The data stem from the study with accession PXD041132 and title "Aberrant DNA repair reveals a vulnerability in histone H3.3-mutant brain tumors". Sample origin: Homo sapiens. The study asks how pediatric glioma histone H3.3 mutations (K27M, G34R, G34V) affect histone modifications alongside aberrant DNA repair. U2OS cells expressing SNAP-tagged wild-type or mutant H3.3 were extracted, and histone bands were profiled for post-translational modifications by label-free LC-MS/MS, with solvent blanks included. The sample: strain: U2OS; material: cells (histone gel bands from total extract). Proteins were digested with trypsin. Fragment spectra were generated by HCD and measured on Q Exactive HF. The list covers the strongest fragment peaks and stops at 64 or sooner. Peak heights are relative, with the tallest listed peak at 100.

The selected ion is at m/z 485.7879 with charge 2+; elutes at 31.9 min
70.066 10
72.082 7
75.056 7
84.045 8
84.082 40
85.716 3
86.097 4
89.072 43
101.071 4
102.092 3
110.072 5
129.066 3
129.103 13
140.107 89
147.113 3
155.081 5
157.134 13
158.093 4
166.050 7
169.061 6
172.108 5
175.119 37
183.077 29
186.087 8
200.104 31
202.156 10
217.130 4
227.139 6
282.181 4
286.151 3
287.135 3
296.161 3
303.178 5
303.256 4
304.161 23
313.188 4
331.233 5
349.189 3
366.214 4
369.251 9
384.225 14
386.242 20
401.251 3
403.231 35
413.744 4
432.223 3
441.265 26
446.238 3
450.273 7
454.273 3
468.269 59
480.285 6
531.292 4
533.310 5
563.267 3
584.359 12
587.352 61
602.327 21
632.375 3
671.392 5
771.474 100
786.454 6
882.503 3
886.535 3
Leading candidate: AQK[Propionyl]K[Propionyl]VER
Probability: 0.90
Mods: propionylation on K3 and propionylation on K4
Chemical formula: C42H75N13O13
Calculated monoisotopic mass: 969.5607 Da
Precursor error: +0.5 ppm
Intensity explained: 49%
Bonds covered: 6 of 6
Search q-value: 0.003
What each peak is: 175.12 y1; 304.16 y2; 403.23 y3; 587.35 y4; 771.47 y5; 386.24 y5 2+; 450.27 y6 2+; 200.10 b2; 384.23 b3; 158.09 y1-NH3; 286.15 y2-H2O; 287.14 y2-NH3; 882.50 y6-NH3; 441.27 y6-H2O 2+; 183.08 b2-NH3; 366.21 b3-H2O; 172.11 a2; 313.19 internal-QK[Propionyl]; 369.25 internal-K[Propionyl]K[Propionyl]; 72.08 imm V; 84.05 imm E-H2O; 101.07 imm Q